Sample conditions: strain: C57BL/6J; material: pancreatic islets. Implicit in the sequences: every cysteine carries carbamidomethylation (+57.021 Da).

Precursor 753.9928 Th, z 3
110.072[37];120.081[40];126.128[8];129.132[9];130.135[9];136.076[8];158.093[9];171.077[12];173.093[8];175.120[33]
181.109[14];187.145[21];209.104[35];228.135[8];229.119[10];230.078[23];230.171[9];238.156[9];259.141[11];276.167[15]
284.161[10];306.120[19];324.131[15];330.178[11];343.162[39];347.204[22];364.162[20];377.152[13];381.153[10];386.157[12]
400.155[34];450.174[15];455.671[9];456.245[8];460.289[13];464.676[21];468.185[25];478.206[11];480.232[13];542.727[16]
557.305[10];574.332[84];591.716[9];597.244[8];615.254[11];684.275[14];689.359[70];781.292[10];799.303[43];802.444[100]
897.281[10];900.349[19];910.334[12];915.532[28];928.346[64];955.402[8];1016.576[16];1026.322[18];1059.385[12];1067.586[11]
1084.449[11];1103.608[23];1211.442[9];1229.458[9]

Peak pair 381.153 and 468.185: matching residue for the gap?
The difference is 87.032, which corresponds to serine (S), residue mass 87.032.

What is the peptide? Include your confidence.
HADGSFS(ph)DEMSTILDNLATR 95%

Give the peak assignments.
- immonium H, 110.072
- immonium F, 120.081
- y1-NH3, 158.093
- int. AT, 173.093
- y1, 175.120
- a2, 181.109
- b2, 209.104
- int. NL, 228.135
- int. LD, 229.119
- int. DN, 230.078
- y2-NH3, 259.141
- y2, 276.167
- b3-H2O, 306.120
- b3, 324.131
- y3-NH3, 330.178
- int. LDN, 343.162
- y3, 347.204
- b4, 381.153
- b8-H3PO4^2, 400.155
- b5-H2O, 450.174
- int. ILDN, 456.245
- y4, 460.289
- b9-H3PO4^2, 464.676
- b5, 468.185
- y5-NH3, 557.305
- y5, 574.332
- b6-H2O, 597.244
- b6, 615.254
- b7-H3PO4, 684.275
- y6, 689.359
- b8-H3PO4, 799.303
- y7, 802.444
- b8, 897.281
- y8, 915.532
- b9-H3PO4, 928.346
- y9, 1016.576
- b9, 1026.322
- b10-H3PO4, 1059.385
- y10, 1103.608

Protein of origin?
Pro-glucagon (Gcg, P55095), residues 146 to 165.

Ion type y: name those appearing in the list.
y1, y2, y3, y4, y5, y6, y7, y8, y9 and y10.

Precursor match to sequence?
Computed m/z 753.9911, giving +2.2 ppm error.